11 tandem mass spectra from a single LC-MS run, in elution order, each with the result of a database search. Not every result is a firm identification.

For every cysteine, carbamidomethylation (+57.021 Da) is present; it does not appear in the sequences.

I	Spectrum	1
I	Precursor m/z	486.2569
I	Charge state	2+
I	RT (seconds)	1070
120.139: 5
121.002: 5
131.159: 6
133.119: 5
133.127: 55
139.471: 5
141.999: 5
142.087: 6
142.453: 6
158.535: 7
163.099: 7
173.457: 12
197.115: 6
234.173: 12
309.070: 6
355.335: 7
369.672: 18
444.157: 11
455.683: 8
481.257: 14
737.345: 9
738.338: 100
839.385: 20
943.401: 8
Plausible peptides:
* K(+4.03)TPCGEGSK(+4.03) (0.70)
* other (0.30)
Ions assigned: 738.338 [y7] | 133.127 [y1-H2O] | 839.385 [y8] | 369.672 [y7++] | 481.257 [y5] | 234.173 [b2] | 444.157 [internal PCGE]

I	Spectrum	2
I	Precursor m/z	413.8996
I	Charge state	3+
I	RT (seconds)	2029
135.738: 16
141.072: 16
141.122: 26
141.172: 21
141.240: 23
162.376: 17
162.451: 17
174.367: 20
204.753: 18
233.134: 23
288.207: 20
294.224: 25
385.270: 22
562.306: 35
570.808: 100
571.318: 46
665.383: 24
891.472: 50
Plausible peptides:
* VSR(+6.02)PENEQLR(+6.02) (0.30)
* other (0.70)
Ions assigned: 570.808 [y9++] | 891.472 [y7] | 562.306 [y9-NH3++] | 294.224 [y2]

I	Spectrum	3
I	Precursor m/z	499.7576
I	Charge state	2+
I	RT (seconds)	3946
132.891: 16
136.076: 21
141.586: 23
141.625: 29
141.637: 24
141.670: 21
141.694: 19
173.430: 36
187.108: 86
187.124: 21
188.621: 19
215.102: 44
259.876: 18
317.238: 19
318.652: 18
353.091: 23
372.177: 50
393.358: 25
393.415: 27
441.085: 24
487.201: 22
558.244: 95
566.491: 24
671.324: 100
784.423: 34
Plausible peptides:
* DVIIADCGK(+8.01) (0.99)
Mods: a heavy SILAC label on K9 | Molecular formula: C35[13C]6H71N9[15N]2O15S | Theoretical neutral mass: 997.4994 Da | Bond coverage: 5 of 8 | From protein: Peptidyl-prolyl cis-trans isomerase B (PPIB, P23284) | Protein's organism: Homo sapiens
Ions assigned: 671.324 [y6] | 558.244 [y5] | 187.108 [a2] | 372.177 [y3] | 215.102 [b2] | 784.423 [y7] | 487.201 [y4]

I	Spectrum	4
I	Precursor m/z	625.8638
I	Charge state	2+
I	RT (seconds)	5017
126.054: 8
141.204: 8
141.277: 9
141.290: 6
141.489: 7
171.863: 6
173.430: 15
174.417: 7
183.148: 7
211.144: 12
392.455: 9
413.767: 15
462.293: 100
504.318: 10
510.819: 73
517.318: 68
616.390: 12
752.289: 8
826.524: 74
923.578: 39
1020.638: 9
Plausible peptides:
* ETPPPLVPPAAR(+6.02) (0.90)
Mods: a heavy SILAC label on R12 | Molecular formula: C51[13C]6H93N15O16 | Theoretical neutral mass: 1249.7126 Da | Bond coverage: 5 of 11 | From protein: Methylosome protein WDR77 (WDR77, Q9BQA1) | Protein's organism: Homo sapiens
Ions assigned: 462.293 [y9++] | 826.524 [y8] | 510.819 [y10++] | 517.318 [y5] | 923.578 [y9] | 413.767 [y8++] | 616.390 [y6] | 211.144 [internal PL] | 504.318 [internal PPPLV] | 1020.638 [y10] | 183.148 [internal PL-CO]

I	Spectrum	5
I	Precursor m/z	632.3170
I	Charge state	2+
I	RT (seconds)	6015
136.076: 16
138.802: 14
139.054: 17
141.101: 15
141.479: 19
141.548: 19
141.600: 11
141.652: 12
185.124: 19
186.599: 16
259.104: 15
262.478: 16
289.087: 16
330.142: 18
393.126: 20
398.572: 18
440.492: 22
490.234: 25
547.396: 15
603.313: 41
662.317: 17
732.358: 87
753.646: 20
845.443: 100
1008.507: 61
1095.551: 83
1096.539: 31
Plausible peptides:
* APSYLEISSMR(+10.01) (0.99)
Mods: a heavy SILAC label on R11 | Molecular formula: C48[13C]6H88N10[15N]4O18S | Theoretical neutral mass: 1262.6204 Da | Bond coverage: 7 of 10 | From protein: General transcription factor II-I (GTF2I, P78347) | Protein's organism: Homo sapiens
Ions assigned: 845.443 [y7] | 732.358 [y6] | 1095.551 [y9] | 1008.507 [y8] | 603.313 [y5] | 490.234 [y4] | 185.124 [y1] | 136.076 [Imm-Y] | 141.101 [a2]

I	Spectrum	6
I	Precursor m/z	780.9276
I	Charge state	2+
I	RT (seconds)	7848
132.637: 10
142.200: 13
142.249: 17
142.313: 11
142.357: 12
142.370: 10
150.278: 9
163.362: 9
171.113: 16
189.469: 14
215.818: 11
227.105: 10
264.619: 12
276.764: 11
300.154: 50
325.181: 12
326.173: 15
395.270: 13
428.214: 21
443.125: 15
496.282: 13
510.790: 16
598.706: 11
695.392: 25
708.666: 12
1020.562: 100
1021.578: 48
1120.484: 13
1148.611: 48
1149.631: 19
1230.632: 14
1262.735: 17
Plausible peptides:
* IGELGAPEVWGLSPK(+8.01) (0.70)
* other (0.30)
Ions assigned: 1020.562 [y9] | 300.154 [b3] | 1148.611 [y11] | 695.392 [y6] | 171.113 [b2] | 510.790 [y9++] | 326.173 [internal PEV]

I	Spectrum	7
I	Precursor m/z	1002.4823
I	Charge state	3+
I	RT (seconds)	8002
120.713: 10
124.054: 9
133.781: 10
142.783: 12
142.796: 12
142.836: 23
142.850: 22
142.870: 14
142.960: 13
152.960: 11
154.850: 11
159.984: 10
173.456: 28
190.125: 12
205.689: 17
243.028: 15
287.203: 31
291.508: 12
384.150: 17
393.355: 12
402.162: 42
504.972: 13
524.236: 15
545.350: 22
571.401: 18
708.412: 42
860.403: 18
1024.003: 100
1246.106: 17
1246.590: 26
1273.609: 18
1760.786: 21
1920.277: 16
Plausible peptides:
* SGDAAIVDMVPGK(+4.03)PMCVESFSDYPPLGR(+6.02) (0.90)
Mods: a SILAC label on K13 and a heavy SILAC label on R28 | Molecular formula: C124[13C]6H199[2H]4N33O42S3 | Theoretical neutral mass: 3004.4378 Da | Bond coverage: 6 of 27
Ions assigned: 1024.003 [y18++] | 402.162 [b5] | 708.412 [y6] | 287.203 [internal PGK(+4.03)] | 545.350 [y5] | 1273.609 [y11] | 384.150 [b5-H2O] | 1246.106 [y22++]

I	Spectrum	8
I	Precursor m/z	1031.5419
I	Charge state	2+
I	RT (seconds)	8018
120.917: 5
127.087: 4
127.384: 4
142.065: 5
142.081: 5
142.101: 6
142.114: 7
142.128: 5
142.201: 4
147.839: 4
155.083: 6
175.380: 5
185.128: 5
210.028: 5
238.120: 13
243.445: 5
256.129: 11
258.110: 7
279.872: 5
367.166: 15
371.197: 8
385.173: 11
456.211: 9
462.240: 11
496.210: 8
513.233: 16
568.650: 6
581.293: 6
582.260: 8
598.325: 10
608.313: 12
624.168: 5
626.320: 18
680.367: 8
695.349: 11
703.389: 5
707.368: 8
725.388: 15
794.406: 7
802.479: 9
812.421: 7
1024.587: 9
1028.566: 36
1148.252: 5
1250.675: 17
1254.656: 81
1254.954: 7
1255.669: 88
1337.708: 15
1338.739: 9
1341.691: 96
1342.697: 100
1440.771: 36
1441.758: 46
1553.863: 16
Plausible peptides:
* GPTEQLVSPEPEVYEILR(+6.02) (0.90)
Mods: a heavy SILAC label on R18 | Molecular formula: C86[13C]6H146N22O31 | Theoretical neutral mass: 2061.0726 Da | Bond coverage: 8 of 17 | From protein: Protein phosphatase 1B (PPM1B, O75688) | Protein's organism: Homo sapiens
Ions assigned: 626.320 [b6] | 1250.675 [y10] | 513.233 [b5] | 725.388 [b7] | 367.166 [b4-H2O] | 1337.708 [y11] | 238.120 [b3-H2O] | 608.313 [b6-H2O] | 256.129 [b3] | 385.173 [b4] | 598.325 [a6] | 1024.587 [y8] | 456.211 [internal PTEQ] | 496.210 [b5-NH3] | 371.197 [internal EQL] | 707.368 [b7-H2O] | 812.421 [b8] | 794.406 [b8-H2O] | 155.083 [b2] | 127.087 [a2]

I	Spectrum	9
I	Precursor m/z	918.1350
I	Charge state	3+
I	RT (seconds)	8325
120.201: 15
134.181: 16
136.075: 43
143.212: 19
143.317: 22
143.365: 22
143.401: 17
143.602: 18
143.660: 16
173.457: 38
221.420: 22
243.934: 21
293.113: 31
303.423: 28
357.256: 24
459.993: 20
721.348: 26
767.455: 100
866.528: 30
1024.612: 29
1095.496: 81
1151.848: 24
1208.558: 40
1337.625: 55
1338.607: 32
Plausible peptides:
* VDIDDHTDLAIEYEVSAVPTVLAMK(+8.01) (0.90)
Mods: a heavy SILAC label on K25 | Molecular formula: C115[13C]6H194N26[15N]2O42S | Theoretical neutral mass: 2751.3768 Da | Bond coverage: 6 of 24 | From protein: Thioredoxin, mitochondrial (TXN2, Q99757) | Protein's organism: Homo sapiens
Ions assigned: 767.455 [y7] | 1095.496 [b10] | 1337.625 [b12] | 136.075 [Imm-Y] | 1208.558 [b11] | 293.113 [internal EY] | 866.528 [y8] | 1024.612 [y10]

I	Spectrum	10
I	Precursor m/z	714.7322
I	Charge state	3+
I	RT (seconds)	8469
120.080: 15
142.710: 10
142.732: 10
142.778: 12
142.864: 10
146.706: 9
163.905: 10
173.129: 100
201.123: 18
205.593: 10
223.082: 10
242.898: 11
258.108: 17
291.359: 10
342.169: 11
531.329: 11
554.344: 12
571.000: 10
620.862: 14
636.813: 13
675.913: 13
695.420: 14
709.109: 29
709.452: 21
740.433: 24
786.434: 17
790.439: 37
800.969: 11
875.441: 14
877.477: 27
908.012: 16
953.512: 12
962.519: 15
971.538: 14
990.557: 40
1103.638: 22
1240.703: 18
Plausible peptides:
* SLQELFLAHILSPWGAEVK(+4.03) (0.90)
Mods: a SILAC label on K19 | Molecular formula: C101H152[2H]4N24O27 | Theoretical neutral mass: 2141.1823 Da | Bond coverage: 7 of 18 | From protein: Poly [ADP-ribose] polymerase 1 (PARP1, P09874) | Protein's organism: Homo sapiens
Ions assigned: 173.129 [a2] | 990.557 [y9] | 790.439 [y7] | 877.477 [y8] | 1103.638 [y10] | 201.123 [b2] | 1240.703 [y11] | 258.108 [internal QE] | 786.434 [y14++] | 120.080 [Imm-F] | 962.519 [y17-H2O++] | 620.862 [y11++] | 971.538 [y17++]

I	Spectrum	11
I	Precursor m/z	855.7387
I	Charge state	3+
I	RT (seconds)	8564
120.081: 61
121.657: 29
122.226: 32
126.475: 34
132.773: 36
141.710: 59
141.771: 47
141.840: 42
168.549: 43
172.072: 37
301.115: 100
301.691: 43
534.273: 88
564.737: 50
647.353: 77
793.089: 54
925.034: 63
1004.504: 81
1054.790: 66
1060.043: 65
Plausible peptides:
* NGEFELMHVDEFIDELLHSER(+6.02) (0.90)
Mods: a heavy SILAC label on R21 | Molecular formula: C106[13C]6H167N29O38S | Theoretical neutral mass: 2564.1949 Da | Bond coverage: 5 of 20 | From protein: Pre-mRNA-splicing factor 38A (PRPF38A, Q8NAV1) | Protein's organism: Homo sapiens
Ions assigned: 301.115 [b3] | 534.273 [y4] | 1004.504 [y8] | 647.353 [y5] | 120.081 [Imm-F] | 172.072 [b2]

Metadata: The material is from Homo sapiens. The study captures proteins bound to CGG repeat RNA inside cells to find regulators of repeat-associated non-AUG (RAN) translation in FXTAS. HEK293T cells were SILAC-labelled, with light cells expressing a PP7-tagged AUG-nLuc control RNA, medium cells a CGG100 repeat RNA and heavy cells a GGGGCC70 repeat RNA. Tagged RNAs were pulled down via FLAG-tagged PP7 coat protein under basal conditions or after thapsigargin-induced stress, in two independent experiments. Sample conditions: strain: HEK293T; material: cells; extract: FLAG pull-down of PP7-tagged RNA. The digestion used trypsin. Instrument: Orbitrap Fusion (fragmentation by HCD).